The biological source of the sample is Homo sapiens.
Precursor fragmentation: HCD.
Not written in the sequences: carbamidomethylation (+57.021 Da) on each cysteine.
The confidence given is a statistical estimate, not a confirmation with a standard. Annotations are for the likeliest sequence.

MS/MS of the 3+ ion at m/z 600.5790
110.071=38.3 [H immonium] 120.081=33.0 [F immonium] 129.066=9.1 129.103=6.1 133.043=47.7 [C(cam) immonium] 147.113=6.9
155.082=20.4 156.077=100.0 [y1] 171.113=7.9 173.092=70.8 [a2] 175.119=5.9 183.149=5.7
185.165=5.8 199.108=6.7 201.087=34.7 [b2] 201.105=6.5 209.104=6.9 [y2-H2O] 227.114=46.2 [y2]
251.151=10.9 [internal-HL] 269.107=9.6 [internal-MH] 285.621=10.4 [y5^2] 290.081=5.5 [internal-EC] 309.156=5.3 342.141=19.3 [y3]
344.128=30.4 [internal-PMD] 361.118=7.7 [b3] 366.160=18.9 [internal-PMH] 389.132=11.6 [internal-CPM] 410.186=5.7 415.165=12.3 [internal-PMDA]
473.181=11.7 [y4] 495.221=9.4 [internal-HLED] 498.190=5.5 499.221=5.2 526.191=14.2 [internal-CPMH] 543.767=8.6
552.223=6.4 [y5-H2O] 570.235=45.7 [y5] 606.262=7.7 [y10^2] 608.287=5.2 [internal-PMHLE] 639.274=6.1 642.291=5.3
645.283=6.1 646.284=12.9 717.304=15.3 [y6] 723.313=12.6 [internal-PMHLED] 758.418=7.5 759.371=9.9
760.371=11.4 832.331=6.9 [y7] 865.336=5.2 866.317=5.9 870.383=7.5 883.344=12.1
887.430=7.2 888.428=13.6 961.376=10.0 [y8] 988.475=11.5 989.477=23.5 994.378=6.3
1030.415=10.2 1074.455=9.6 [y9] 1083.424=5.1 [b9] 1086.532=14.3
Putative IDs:
- AECPMHLEDFPMDAH	very strong, 99%
PTMs: only the fixed ones
Elemental formula: C76H110N20O25S3
Precursor neutral mass: 1798.715 Da